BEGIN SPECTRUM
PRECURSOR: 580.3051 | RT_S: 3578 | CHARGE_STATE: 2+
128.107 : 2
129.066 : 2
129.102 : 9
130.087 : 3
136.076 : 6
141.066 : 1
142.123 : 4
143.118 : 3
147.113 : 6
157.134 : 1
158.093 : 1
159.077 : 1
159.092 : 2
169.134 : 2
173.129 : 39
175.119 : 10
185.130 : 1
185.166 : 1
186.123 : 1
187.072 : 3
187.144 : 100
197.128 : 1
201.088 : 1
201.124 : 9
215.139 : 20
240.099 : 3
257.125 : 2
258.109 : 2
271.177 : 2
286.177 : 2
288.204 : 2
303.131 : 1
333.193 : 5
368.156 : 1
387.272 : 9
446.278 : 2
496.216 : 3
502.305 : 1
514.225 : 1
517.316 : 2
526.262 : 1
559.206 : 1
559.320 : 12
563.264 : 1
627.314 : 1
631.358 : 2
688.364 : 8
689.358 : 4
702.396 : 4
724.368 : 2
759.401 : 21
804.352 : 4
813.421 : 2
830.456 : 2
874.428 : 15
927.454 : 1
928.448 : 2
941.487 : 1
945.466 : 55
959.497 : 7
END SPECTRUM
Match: TIADAEGDVLR 99%
Molecular formula: C48H82N14O19
Calculated mass: 1158.5881 Da
Mass error: +6.5 ppm
Cleavages seen: 9 of 10
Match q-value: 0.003
Observed mass: 1158.596 Da
Order taken from the database: T1-I2
Peak annotations: internal IA-CO (157.134), y1-NH3 (158.093), internal AD-CO (159.077), y1 (175.119), internal IA (185.130), internal AD (187.072), a2 (187.144), b2-H2O (197.128), internal AE (201.088), b2 (215.139), internal ADA (258.109), y2-NH3 (271.177), b3 (286.177), y2 (288.204), y3 (387.272), y4 (502.305), y5 (559.320), y6 (688.364), y7 (759.401), y8 (874.428), y9-H2O (927.454), y9-NH3 (928.448), y9 (945.466)

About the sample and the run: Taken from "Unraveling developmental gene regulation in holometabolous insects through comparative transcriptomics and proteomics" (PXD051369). Sample from Bombyx mori. Recorded for this sample: material: whole animal; time: pupa, day 3 post-pupation; stage: pupa. Proteolysis: trypsin. Acquired on Orbitrap Exploris 480 with HCD.